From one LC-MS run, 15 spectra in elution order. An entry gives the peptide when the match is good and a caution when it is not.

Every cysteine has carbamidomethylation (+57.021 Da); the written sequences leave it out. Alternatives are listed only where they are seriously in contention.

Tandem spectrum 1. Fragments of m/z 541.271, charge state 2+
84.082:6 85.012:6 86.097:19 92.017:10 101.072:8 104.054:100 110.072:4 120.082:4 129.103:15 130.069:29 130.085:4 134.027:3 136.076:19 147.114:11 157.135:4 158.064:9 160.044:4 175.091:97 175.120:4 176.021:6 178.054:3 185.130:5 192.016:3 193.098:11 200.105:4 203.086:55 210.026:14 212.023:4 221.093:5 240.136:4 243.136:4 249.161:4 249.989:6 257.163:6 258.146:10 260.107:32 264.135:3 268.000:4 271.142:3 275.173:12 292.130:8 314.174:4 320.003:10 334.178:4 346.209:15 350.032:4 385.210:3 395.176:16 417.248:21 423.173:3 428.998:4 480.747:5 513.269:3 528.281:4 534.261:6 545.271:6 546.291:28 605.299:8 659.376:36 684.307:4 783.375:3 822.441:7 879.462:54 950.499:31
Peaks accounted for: y1 +K (147.114), y2 +Q (275.173), y3 +A (346.209), y4 +A (417.248), y5 +E (546.291), y6 +I (659.376), y7 +Y (822.441), y8 +G (879.462), y9 +A (950.499), b2 +MA (203.086), b3 +G (260.107), b4 +Y (423.173), y1-H2O (129.103), y1-NH3 (130.085), y2-H2O (257.163), y2-NH3 (258.146), y5-H2O (528.281), a2 (175.091), a4 (395.176), internal GY-CO (193.098), internal AQ (200.105), internal GY (221.093), internal IE (243.136), internal AAQ (271.142), internal AGY (292.130), internal IEA (314.174), internal GYI (334.178), internal IEAA (385.210), imm(K-NH3) (84.082), imm(L/I) (86.097), imm(Q) (101.072), imm(M) (104.054), imm(Y) (136.076)
Best candidate: MAGYIEAAQK [firm, 99%]
Elemental formula: C47H76N12O15S | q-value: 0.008 | Observed mass: 1080.527 Da

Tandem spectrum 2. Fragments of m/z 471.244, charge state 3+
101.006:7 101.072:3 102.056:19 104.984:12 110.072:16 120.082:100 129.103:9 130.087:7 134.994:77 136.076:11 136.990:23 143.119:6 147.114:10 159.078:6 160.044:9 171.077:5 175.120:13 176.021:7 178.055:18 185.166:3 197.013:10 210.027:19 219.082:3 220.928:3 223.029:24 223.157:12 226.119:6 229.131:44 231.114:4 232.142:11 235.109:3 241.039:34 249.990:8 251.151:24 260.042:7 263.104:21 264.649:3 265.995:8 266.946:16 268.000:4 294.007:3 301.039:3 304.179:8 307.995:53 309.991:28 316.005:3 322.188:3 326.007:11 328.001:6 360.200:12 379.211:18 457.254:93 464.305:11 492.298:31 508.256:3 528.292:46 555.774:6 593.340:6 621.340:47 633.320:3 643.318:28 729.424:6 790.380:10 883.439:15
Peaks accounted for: y1 +R (175.120), y2 +G (232.142), y3 +Q (360.200), y4 +P (457.254), y4(2+) (229.131), y5 +A (528.292), y5(2+) (264.649), y6 +D (643.318), b2 +HL (251.151), b3 +A (322.188), b4 +G (379.211), b5 +L (492.298), b6 +E (621.340), b8 +FD (883.439), b3-H2O (304.179), a2 (223.157), a6 (593.340), internal PQ (226.119), internal FD-CO (235.109), internal FD (263.104), imm(Q) (101.072), imm(E) (102.056), imm(H) (110.072), imm(F) (120.082)
Best candidate: HLAGLEFDAPQGR with an M+1 precursor [firm, 99%]
Elemental formula: C62H95N19O19 | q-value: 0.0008 | Observed mass: 1410.710 Da (M+1 peak)

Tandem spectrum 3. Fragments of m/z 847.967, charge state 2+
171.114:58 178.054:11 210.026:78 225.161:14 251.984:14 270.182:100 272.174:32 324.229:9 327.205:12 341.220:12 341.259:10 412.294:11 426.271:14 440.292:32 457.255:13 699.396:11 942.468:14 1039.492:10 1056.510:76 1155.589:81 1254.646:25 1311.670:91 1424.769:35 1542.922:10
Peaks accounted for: y2 +PR (272.174), y4 +GQ (457.255), y8 (942.468), y9 +N (1056.510), y10 +V (1155.589), y11 +V (1254.646), y12 +G (1311.670), y13 +I (1424.769), b2 +VA (171.114), b3 +V (270.182), b5 +IG (440.292), y9-NH3 (1039.492), a5 (412.294), internal AVIG (341.220)
Best candidate: VAVIGVVNNEELGQPR with an M+1 precursor [firm, 99%]
Elemental formula: C73H124N22O24 | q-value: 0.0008 | Observed mass: 1693.919 Da (M+1 peak)

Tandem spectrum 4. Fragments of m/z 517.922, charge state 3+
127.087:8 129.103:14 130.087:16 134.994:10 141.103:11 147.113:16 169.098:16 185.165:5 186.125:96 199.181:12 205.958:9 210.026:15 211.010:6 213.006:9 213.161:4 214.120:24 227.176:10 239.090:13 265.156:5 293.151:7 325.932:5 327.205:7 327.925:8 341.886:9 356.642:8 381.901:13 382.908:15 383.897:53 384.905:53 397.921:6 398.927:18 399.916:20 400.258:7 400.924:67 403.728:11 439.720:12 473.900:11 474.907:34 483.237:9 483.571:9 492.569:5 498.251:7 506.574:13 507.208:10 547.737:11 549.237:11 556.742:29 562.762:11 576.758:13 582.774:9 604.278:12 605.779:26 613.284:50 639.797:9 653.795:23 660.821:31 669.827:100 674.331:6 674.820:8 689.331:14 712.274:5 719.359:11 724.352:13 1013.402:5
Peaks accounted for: y1 +K (147.113), y4 +PGV (400.258), y7 +GGC (674.331), y10 +SVD(+37.95) (1013.402), y10(2+) (507.208), y11(2+) +V (556.742), y12(2+) +I (613.284), y13(2+) +L (669.827), y14(2+) +V (719.359), b2 +NV (214.120), b3 +L (327.205), y1-H2O (129.103), y1-NH3 (130.087), y11-H2O(2+) (547.737), y12-H2O(2+) (604.278), y13-H2O(2+) (660.821), a2 (186.125)
Best candidate: NVLIVSVDGGCPGVK, carrying a calcium ion in place of two protons (+37.947 Da) at an undetermined site [good, 90%]
Observed mass: 1550.744 Da

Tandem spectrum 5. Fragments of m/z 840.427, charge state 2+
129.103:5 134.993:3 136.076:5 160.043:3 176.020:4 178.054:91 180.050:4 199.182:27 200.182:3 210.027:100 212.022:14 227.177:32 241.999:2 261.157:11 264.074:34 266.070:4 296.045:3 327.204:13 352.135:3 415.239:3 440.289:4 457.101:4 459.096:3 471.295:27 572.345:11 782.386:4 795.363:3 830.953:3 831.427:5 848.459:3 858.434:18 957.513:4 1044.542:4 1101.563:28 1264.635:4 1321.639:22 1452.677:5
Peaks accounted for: y2 +NK (261.157), y4 +PI (471.295), y5 +T (572.345), y8 +GND (858.434), y9 +V (957.513), y10 +S (1044.542), y11 +G (1101.563), y12 +Y (1264.635), y13 +G (1321.639), y14 +M (1452.677), b2 +IL (227.177), b4 +MG (415.239), y1-H2O (129.103), a2 (199.182), precursor-NH3(2+) (831.427), internal MGY (352.135), imm(Y) (136.076)
Best candidate: ILMGYGSVGNDTPINK with an M+1 precursor [firm, 99%]
Elemental formula: C73H119N19O24S | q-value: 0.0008 | Observed mass: 1678.839 Da (M+1 peak)

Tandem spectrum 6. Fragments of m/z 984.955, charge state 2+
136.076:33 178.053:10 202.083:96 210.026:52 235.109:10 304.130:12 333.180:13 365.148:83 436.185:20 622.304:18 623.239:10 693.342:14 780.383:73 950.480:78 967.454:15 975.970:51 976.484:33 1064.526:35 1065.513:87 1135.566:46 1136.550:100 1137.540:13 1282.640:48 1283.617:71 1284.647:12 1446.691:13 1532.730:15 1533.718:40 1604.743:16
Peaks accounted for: y3 +GEK (333.180), y6 +TTS (622.304), y7 +A (693.342), y8 +S (780.383), y10 +GI (950.480), y11 +N(+0.98) (1065.513), y12 +A (1136.550), y13 +F (1283.617), y14 +Y (1446.691), y15 +S (1533.718), y16 +A (1604.743), b2 +SN (202.083), b3 +Y (365.148), b4 +A (436.185), internal YA (235.109), imm(Y) (136.076)
Best candidate: SNYASYFAN(+0.98)GISATTSGEK [tentative, 50%] / SNYASYFANGISATTSGEK with an M+1 precursor [speculative, 35%]
The extra dalton could be deamidation or an isotope peak.
Observed mass: 1967.895 Da

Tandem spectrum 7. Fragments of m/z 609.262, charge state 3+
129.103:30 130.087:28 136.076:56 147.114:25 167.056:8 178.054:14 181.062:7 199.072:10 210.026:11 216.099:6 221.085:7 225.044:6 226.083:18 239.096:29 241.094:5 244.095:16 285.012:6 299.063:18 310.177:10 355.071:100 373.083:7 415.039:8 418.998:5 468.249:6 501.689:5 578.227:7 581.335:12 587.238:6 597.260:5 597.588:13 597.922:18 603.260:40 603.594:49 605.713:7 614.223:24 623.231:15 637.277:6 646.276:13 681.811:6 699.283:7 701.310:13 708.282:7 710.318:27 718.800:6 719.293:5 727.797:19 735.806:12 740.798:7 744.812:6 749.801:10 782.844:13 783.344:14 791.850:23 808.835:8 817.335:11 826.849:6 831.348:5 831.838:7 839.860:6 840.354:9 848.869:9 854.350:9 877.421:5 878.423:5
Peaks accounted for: y1 +K (147.114), y2 +Y (310.177), y4 +GT (468.249), y5 +L (581.335), y11(2+) (646.276), y12(2+) +A (681.811), y13(2+) +G (710.318), y14(2+) +Y (791.850), y15(2+) +N (848.869), b2 +EN (244.095), y1-H2O (129.103), y1-NH3 (130.087), y11-H2O(2+) (637.277), y13-H2O(2+) (701.310), y14-H2O(2+) (782.844), y14-NH3(2+) (783.344), y15-H2O(2+) (839.860), y15-NH3(2+) (840.354), b2-H2O (226.083), a2 (216.099), precursor-H2O(3+) (603.260), precursor-NH3(3+) (603.594), imm(Y) (136.076)
Best candidate: ENYGAGQSWVDLGTYK and a calcium ion in place of two protons (+37.947 Da), position not fixed by the fragments [good, 90%]
Observed mass: 1824.764 Da

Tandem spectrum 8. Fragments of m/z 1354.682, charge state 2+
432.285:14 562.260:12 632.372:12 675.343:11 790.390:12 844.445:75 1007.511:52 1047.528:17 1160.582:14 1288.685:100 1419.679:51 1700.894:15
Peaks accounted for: y4 (432.285), y6 +EA (632.372), y8 +PD (844.445), y9 +Y (1007.511), y12 +PAI (1288.685), b5 (562.260), b6 +I (675.343), b9 +DKE (1047.528), b10 +I (1160.582), b13 +SGD (1419.679)
Best candidate: ASQQFIDKEISGDPAIYPDEATLAK with an M+1 precursor [good, 90%]
Elemental formula: C120H187N29O42 | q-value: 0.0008 | Observed mass: 2707.349 Da (M+1 peak)

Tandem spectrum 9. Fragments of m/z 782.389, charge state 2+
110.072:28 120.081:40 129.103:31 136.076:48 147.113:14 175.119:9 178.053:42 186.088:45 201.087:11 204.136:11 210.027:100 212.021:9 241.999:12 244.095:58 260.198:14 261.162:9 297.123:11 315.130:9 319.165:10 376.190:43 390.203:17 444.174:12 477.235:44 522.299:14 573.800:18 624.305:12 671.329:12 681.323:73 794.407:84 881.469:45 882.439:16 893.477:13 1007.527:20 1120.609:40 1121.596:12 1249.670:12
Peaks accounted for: y1 +K (147.113), y2 +G (204.136), y3 +D (319.165), y4 +A (390.203), y5 +S (477.235), y6 +F (624.305), y7 +G (681.323), y8 +L (794.407), y9 +V (893.477), y10 +N (1007.527), y11 +L (1120.609), y12 +E (1249.670), b3 +GDA (244.095), b4 +A (315.130), b5 +E (444.174), y1-H2O (129.103), b4-H2O (297.123), internal AE (201.087), imm(F) (120.081)
Best candidate: GDAAELNVLGFSADGK [firm, 99%]
Elemental formula: C67H106N18O25 | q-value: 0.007 | Observed mass: 1562.763 Da

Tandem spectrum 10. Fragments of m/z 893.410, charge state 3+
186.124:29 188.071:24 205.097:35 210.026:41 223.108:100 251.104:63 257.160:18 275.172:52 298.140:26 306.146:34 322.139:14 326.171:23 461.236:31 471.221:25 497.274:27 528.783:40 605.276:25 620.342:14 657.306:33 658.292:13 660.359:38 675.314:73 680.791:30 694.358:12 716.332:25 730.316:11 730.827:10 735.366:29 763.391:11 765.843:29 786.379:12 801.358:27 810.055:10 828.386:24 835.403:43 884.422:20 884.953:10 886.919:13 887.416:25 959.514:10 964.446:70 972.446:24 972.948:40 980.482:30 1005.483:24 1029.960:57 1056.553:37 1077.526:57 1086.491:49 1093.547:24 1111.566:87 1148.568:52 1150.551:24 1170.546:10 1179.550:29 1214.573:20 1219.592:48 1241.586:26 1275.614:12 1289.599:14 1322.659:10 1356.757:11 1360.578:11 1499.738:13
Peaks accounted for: y3 +GAK (275.172), y5 +AD (461.236), y8 +TCI (835.403), y9 +E (964.446), y10 +I (1077.526), y11 +A (1148.568), y12 +A (1219.592), y19(2+) (972.446), y20(2+) +D (1029.960), y21(2+) +I (1086.491), y22(2+) +K (1150.551), y24(2+) +AG (1214.573), y24(3+) (810.055), b2 +SY (251.104), b3 +A (322.139), b6 +GKI (620.342), b7 +D (735.366), b13 (1360.578), b13(2+) (680.791), b14(2+) +V (730.316), b15(2+) +A (765.843), b16(2+) +A (801.358), b19(2+) +IET (972.948), y3-H2O (257.160), y7-H2O (716.332), y23-NH3(2+) (1170.546), a2 (223.108), precursor-H2O(3+) (887.416), internal GK (186.124)
Best candidate: SYAGKIDGDSESQVAAIETCIADGAK plus a sodium ion in place of a proton (+21.982 Da), site not determined [good, 90%]
Observed mass: 2677.208 Da

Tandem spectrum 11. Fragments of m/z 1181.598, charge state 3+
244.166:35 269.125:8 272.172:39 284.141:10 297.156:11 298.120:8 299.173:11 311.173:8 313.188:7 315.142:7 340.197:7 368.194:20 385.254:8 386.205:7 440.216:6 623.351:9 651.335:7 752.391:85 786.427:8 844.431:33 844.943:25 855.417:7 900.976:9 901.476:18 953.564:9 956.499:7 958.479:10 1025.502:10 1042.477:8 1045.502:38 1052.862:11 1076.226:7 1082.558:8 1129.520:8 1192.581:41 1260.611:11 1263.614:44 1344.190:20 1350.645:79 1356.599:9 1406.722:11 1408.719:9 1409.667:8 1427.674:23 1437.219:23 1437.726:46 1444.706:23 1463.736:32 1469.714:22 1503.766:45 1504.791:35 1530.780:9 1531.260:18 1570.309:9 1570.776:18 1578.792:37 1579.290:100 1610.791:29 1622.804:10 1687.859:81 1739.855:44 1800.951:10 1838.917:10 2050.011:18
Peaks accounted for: y2 +PK (244.166), y11 (1406.722), y12 +P (1503.766), y12(2+) (752.391), y14 +PS (1687.859), y14(2+) (844.431), y15 +L (1800.951), y15(2+) (900.976), y23(2+) (1344.190), y24(2+) +E (1408.719), y25(2+) +G (1437.219), y27(2+) +PW (1578.792), b4 (299.173), b5 +S (386.205), b15 (1427.674), y16-NH3(2+) (956.499), b5-H2O (368.194), b7-H2O (651.335), b15-H2O (1409.667), y15(2+) isotope (901.476), y25(2+) isotope (1437.726), y27(2+) isotope (1579.290)
Best candidate: VAGASPWGEGATTLEWQLPSPPPFHQWEQLPK with an M+1 precursor [good, 90%]
Elemental formula: C166H237N41O46 | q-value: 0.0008 | Observed mass: 3541.772 Da (M+1 peak)

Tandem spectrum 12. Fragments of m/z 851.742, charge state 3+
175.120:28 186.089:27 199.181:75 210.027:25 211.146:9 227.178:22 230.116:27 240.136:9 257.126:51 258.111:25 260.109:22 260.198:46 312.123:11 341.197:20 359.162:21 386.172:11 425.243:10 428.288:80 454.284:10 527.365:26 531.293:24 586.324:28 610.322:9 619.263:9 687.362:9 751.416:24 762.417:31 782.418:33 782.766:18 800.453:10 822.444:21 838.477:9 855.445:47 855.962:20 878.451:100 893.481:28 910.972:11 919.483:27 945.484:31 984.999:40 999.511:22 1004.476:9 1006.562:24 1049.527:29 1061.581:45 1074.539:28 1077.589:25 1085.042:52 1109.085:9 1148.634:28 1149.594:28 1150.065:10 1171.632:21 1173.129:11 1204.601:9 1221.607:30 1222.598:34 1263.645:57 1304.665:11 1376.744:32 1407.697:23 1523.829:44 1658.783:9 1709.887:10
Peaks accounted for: y3 +HGK (341.197), y4 +L (454.284), y7 +NVD (782.418), y8 +Y (945.484), y9 +E (1074.539), y10 +F (1221.607), y11 +W (1407.697), b2 +LI (227.178), y10-NH3 (1204.601), b7-NH3 (878.451), a2 (199.181)
Best candidate: LITQEYFSYWFEYNVDLHGK with an M+1 precursor [good, 85%]
Elemental formula: C123H166N26O34 | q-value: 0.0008 | Observed mass: 2552.204 Da (M+1 peak)

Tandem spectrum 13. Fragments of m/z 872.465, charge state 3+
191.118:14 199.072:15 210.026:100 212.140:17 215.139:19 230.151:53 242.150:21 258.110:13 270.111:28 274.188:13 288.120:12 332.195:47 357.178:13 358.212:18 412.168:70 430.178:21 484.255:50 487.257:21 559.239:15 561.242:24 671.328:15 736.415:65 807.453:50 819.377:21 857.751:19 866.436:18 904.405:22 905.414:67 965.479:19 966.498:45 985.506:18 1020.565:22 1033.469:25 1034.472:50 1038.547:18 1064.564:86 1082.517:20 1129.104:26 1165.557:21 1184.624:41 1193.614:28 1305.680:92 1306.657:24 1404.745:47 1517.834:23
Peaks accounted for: y2 +VR (274.188), y6 (736.415), y7 +A (807.453), y9 +NV (1020.565), y17(2+) (966.498), y19(2+) +PV (1064.564), y20(2+) +E (1129.104), b2 +TK (230.151), b3 +Q (358.212), b4 +E (487.257), y21-NH3(2+) (1184.624), b2-H2O (212.140)
Best candidate: TKQEPVTVFHQALDNVAPHVEVR with an M+1 precursor [good, 90%]
Elemental formula: C116H184N34O35 | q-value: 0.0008 | Observed mass: 2614.373 Da (M+1 peak)

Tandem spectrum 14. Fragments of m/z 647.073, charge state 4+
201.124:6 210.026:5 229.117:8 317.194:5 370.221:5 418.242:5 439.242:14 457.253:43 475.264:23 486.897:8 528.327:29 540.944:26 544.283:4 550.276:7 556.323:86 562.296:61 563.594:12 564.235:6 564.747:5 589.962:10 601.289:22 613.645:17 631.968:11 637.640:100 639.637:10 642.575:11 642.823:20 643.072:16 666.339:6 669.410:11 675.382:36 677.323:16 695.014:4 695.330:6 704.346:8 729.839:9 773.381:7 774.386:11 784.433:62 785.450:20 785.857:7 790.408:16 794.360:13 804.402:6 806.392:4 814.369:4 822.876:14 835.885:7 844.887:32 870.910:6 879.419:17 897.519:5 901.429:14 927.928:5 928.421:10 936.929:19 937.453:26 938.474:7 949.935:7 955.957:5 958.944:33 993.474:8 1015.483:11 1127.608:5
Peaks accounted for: y3 +AAR (317.194), y4 +T (418.242), y5 +G (475.264), y6 +S (562.296), y7 +I (675.382), y13(2+) (729.839), y14(2+) +E (794.360), y15(2+) +T (844.887), y16(2+) +L (901.429), y17(2+) +D (958.944), y18(2+) +I (1015.483), b4 (370.221), b5 +S (457.253), b6 +V (556.323), b7 +I (669.410), b8 +D (784.433), b9 +L (897.519), b11 +TE (1127.608), b17(2+) (955.957), y6-H2O (544.283), y14-NH3(2+) (785.857), y15-H2O(2+) (835.885), y17-H2O(2+) (949.935), b5-H2O (439.242), a6 (528.327), precursor-H2O(4+) (642.575), precursor-NH3(4+) (642.823), internal IS (201.124), precursor-NH3(4+) isotope (643.072)
Best candidate: RGGVSVIDLTELCPIFDISGTAAR with a calcium ion in place of two protons (+37.947 Da); the site is not settled [good, 90%]
Observed mass: 2584.263 Da

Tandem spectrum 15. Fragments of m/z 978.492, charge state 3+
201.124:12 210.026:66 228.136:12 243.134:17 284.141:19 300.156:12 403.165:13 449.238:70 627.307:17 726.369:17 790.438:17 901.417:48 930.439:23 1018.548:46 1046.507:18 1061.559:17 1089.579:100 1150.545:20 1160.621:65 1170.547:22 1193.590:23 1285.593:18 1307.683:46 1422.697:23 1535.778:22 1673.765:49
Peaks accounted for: y4 (449.238), y7 +EVL (790.438), y10 +GEI (1089.579), y11 +A (1160.621), y12 +F (1307.683), y14 +EV (1535.778), b4 (403.165), b9 (901.417), b13 (1285.593), internal LS (201.124), internal NL (228.136), internal EI (243.134), internal EAV (300.156)
Best candidate: MAEAVN(+0.98)GNLPTGEIEVFAGEIEVLSQSK [tentative, 60%] / MAEAVNGNLPTGEIEVFAGEIEVLSQSK with an M+1 precursor [speculative, 20%] / MAEAVNGN(+0.98)LPTGEIEVFAGEIEVLSQSK [speculative, 10%]
The extra dalton could be deamidation or an isotope peak.
Observed mass: 2932.454 Da

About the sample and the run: The digest was prepared with trypsin. Spectrometer: Q Exactive.